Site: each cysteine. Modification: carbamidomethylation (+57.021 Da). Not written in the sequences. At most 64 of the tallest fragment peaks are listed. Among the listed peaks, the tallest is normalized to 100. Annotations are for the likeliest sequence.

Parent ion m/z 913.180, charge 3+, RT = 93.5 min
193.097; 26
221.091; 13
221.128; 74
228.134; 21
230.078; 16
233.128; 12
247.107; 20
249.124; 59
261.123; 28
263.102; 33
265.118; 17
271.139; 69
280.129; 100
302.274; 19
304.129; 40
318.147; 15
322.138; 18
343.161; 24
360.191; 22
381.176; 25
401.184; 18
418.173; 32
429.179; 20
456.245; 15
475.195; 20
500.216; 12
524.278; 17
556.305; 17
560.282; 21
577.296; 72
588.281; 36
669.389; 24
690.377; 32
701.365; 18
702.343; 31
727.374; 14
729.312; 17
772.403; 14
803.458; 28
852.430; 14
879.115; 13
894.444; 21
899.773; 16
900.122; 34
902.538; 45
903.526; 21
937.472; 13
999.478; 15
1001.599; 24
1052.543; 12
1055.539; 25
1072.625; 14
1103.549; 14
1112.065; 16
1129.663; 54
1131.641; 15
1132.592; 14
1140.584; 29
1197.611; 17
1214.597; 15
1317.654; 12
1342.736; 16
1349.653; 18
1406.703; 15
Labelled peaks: int(VGA) 228.134; int(NVG) 271.139; b5 556.305; y5 577.296; b6 669.389; y6 690.377; y7 803.458; y8 902.538; y9 1001.599; y10 1072.625; y11 1129.663
Rank 1: DAKQILGNGQLSGLNVGAVVILPEGFK, highly likely
PTMs: none
Explained intensity: 25%
Cleavages seen: 9 of 26
Source protein: Cytochrome f (petA, D1J7B1)
Taxon: Ectocarpus siliculosus
Observed mass: 2736.518 Da
Order taken from the database: D1-I5, G7-V16, P23-K27

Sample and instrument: Origin (species): Ectocarpus siliculosus. Conditions of this sample: strain: Ec32; material: histones from isolated nuclei; extract: acid-extracted histones, SDS-PAGE gel band, protease digest. The digest was prepared with trypsin. Setup: Q Exactive HF-X, HCD.